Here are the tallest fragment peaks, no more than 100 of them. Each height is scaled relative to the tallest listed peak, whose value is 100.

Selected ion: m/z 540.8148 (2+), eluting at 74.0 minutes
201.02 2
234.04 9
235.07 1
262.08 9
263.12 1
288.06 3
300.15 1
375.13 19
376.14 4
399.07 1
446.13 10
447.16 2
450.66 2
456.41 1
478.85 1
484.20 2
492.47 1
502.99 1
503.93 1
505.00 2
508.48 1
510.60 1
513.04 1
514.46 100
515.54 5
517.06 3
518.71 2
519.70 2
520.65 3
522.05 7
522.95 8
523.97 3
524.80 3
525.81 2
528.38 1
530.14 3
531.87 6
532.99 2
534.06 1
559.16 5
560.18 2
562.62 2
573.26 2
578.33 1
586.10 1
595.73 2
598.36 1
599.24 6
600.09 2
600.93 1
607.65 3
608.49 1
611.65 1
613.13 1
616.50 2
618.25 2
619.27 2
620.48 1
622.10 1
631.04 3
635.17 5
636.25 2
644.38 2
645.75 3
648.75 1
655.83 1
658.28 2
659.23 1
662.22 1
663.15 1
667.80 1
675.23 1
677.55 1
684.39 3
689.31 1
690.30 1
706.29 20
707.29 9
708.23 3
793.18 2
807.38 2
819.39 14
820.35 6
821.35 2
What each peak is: y2+ +LR = 288.06; y4+ +AS = 446.13; y5+ +L = 559.16; y7+ +IF = 819.39; b2+ +(cam)-GF = 262.08; b4+ +IF = 522.05; b5+ +L = 635.17; a2+ = 234.04; y3+ or b3+ = 375.13; y6+ or b6+ = 706.29; y4+ 13C = 447.16; y5+ 13C = 560.18; b5+ 13C = 636.25; y7+ 13C = 820.35
Best hit: (cam)-GFIFLASLR (prob. 85%)
Formula: C52H81N13O12 | Calculated mass: 1079.6128 Da | Precursor mass error: +2.1 ppm | Bond coverage: 4 of 8 | Observed mass: 1079.615 Da | Residues the ladder does not order: G1-F2, I3-F4, A6-S7, L8-R9

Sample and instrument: The sample was digested using trypsin. Fragmentation | CID. Expect fragment mass errors of up to 0.5 m/z.